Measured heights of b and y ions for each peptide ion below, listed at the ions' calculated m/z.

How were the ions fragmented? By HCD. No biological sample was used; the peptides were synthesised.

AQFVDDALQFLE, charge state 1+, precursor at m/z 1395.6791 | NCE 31
200.103 ; intensité 76 <b2> | 347.171 ; intensité 100 <b3> | 446.240 ; intensité 25 <b4> | 561.267 ; intensité 13 <b5> | 676.294 ; intensité 20 <b6>
747.331 ; intensité 66 <b7> | 860.415 ; intensité 47 <b8> | 988.473 ; intensité 21 <b9> | 1135.542 ; intensité 22 <b10>

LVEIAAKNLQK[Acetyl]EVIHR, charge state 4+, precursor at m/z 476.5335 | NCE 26
156.593 ; intensité 1 <y2(2+)> | 175.119 ; intensité 9 <y1> | 213.135 ; intensité 2 <y3(2+)> | 213.160 ; intensité 34 <b2> | 262.669 ; intensité 3 <y4(2+)>
312.178 ; intensité 13 <y2> | 327.190 ; intensité 3 <y5(2+)> | 342.202 ; intensité 12 <b3> | 412.243 ; intensité 8 <y6(2+)> | 425.262 ; intensité 25 <y3>
436.258 ; intensité 3 <y10(3+)> | 455.286 ; intensité 4 <b4> | 459.937 ; intensité 10 <y11(3+)> | 483.616 ; intensité 30 <y12(3+)> | 521.311 ; intensité 27 <y13(3+)>
524.330 ; intensité 21 <y4> | 532.814 ; intensité 3 <y8(2+)> | 564.325 ; intensité 41 <y14(3+)> | 589.836 ; intensité 9 <y9(2+)> | 597.348 ; intensité 23 <y15(3+)>
625.877 ; intensité 1 <b11(2+)> | 653.373 ; intensité 24 <y5> | 653.883 ; intensité 20 <y10(2+)> | 689.402 ; intensité 31 <y11(2+)> | 690.398 ; intensité 5 <b12(2+)>
724.920 ; intensité 100 <y12(2+)> | 781.462 ; intensité 22 <y13(2+)> | 823.478 ; intensité 15 <y6> | 845.984 ; intensité 6 <y14(2+)> | 951.537 ; intensité 3 <y7>
1178.664 ; intensité 2 <y9>

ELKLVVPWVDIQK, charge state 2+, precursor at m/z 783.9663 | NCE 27
147.113 ; intensité 2 <y1> | 243.134 ; intensité 3 <b2> | 275.171 ; intensité 5 <y2> | 371.229 ; intensité 10 <b3> | 388.255 ; intensité 6 <y3>
484.313 ; intensité 22 <b4> | 503.282 ; intensité 7 <y4> | 583.381 ; intensité 20 <b5> | 602.351 ; intensité 3 <y5> | 662.903 ; intensité 21 <y11(2+)>
682.450 ; intensité 26 <b6> | 719.445 ; intensité 6 <y12(2+)> | 788.430 ; intensité 3 <y6> | 885.483 ; intensité 100 <y7> | 984.551 ; intensité 48 <y8>
1064.650 ; intensité 1 <b9> | 1083.620 ; intensité 37 <y9> | 1179.677 ; intensité 4 <b10> | 1196.704 ; intensité 28 <y10>

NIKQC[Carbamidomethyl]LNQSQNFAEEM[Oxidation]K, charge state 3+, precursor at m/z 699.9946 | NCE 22
147.113 ; intensité 11 <y1> | 228.134 ; intensité 4 <b2> | 294.148 ; intensité 21 <y2> | 322.663 ; intensité 4 <b5(2+)> | 356.229 ; intensité 25 <b3>
379.205 ; intensité 9 <b6(2+)> | 385.673 ; intensité 3 <y6(2+)> | 423.191 ; intensité 27 <y3> | 436.226 ; intensité 25 <b7(2+)> | 442.695 ; intensité 8 <y7(2+)>
484.288 ; intensité 19 <b4> | 500.256 ; intensité 57 <b8(2+)> | 506.724 ; intensité 11 <y8(2+)> | 543.772 ; intensité 33 <b9(2+)> | 550.240 ; intensité 18 <y9(2+)>
552.233 ; intensité 35 <y4> | 607.801 ; intensité 18 <b10(2+)> | 614.269 ; intensité 20 <y10(2+)> | 623.271 ; intensité 87 <y5> | 644.318 ; intensité 28 <b5>
664.822 ; intensité 26 <b11(2+)> | 671.291 ; intensité 17 <y11(2+)> | 727.833 ; intensité 3 <y12(2+)> | 738.357 ; intensité 34 <b12(2+)> | 757.403 ; intensité 49 <b6>
770.339 ; intensité 59 <y6> | 773.875 ; intensité 8 <b13(2+)> | 807.848 ; intensité 9 <y13(2+)> | 838.396 ; intensité 7 <b14(2+)> | 871.445 ; intensité 34 <b7>
871.877 ; intensité 18 <y14(2+)> | 884.382 ; intensité 100 <y7> | 902.918 ; intensité 6 <b15(2+)> | 976.435 ; intensité 5 <b16(2+)> | 999.504 ; intensité 20 <b8>
1012.440 ; intensité 46 <y8> | 1086.536 ; intensité 11 <b9> | 1099.472 ; intensité 64 <y9> | 1214.595 ; intensité 9 <b10> | 1227.531 ; intensité 14 <y10>
1328.638 ; intensité 3 <b11> | 1341.574 ; intensité 8 <y11>

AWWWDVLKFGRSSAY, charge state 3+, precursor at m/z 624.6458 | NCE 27
182.081 ; intensité 2 <y1> | 258.124 ; intensité 23 <b2> | 444.203 ; intensité 2 <b3> | 564.314 ; intensité 2 <y10(2+)> | 621.828 ; intensité 5 <y11(2+)>
640.305 ; intensité 2 <y6> | 714.867 ; intensité 25 <y12(2+)> | 787.373 ; intensité 4 <y7> | 807.907 ; intensité 100 <y13(2+)> | 810.410 ; intensité 2 <b13(2+)>
900.946 ; intensité 3 <y14(2+)> | 915.468 ; intensité 2 <y8> | 1028.552 ; intensité 2 <y9>

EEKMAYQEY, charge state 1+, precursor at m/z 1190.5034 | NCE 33
182.081 ; intensité 18 <y1> | 259.092 ; intensité 8 <b2> | 387.187 ; intensité 25 <b3> | 439.182 ; intensité 13 <y3> | 518.228 ; intensité 94 <b4>
589.265 ; intensité 100 <b5> | 602.246 ; intensité 7 <y4> | 752.328 ; intensité 54 <b6> | 804.323 ; intensité 5 <y6> | 880.387 ; intensité 26 <b7>
932.418 ; intensité 29 <y7> | 1009.430 ; intensité 19 <b8> | 1061.461 ; intensité 4 <y8>

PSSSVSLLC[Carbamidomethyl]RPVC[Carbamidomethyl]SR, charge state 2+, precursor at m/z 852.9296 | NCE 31
175.119 ; intensité 73 <y1> | 185.092 ; intensité 22 <b2> | 359.156 ; intensité 17 <b4> | 422.182 ; intensité 14 <y3> | 458.225 ; intensité 13 <b5>
524.263 ; intensité 15 <y8(2+)> | 545.257 ; intensité 28 <b6> | 618.303 ; intensité 100 <y5> | 624.321 ; intensité 22 <y10(2+)> | 673.855 ; intensité 26 <y11(2+)>
717.371 ; intensité 17 <y12(2+)> | 760.887 ; intensité 24 <y13(2+)> | 804.403 ; intensité 20 <y14(2+)> | 934.435 ; intensité 12 <y7> | 1047.519 ; intensité 15 <y8>
1087.556 ; intensité 59 <b10> | 1530.740 ; intensité 22 <b14>

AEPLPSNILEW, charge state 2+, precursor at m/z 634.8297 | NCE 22
201.087 ; intensité 19 <b2> | 205.097 ; intensité 100 <y1> | 298.140 ; intensité 25 <b3> | 334.140 ; intensité 31 <y2> | 411.224 ; intensité 38 <b4>
447.224 ; intensité 17 <y3> | 508.277 ; intensité 8 <b5> | 560.308 ; intensité 9 <y4> | 709.352 ; intensité 8 <b7> | 822.436 ; intensité 31 <b8>
858.436 ; intensité 100 <y7> | 935.520 ; intensité 35 <b9> | 1064.562 ; intensité 92 <b10> | 1068.572 ; intensité 15 <y9>

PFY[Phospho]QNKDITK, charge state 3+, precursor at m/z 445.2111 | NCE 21
147.113 ; intensité 36 <y1> | 245.128 ; intensité 3 <b2> | 248.160 ; intensité 9 <y2> | 302.687 ; intensité 4 <y5(2+)> | 359.708 ; intensité 2 <y6(2+)>
361.245 ; intensité 21 <y3> | 476.271 ; intensité 29 <y4> | 487.194 ; intensité 56 <b7(2+)> | 543.736 ; intensité 13 <b8(2+)> | 545.252 ; intensité 39 <y8(2+)>
594.260 ; intensité 28 <b9(2+)> | 604.366 ; intensité 7 <y5> | 616.217 ; intensité 10 <b4> | 618.787 ; intensité 100 <y9(2+)> | 730.260 ; intensité 8 <b5>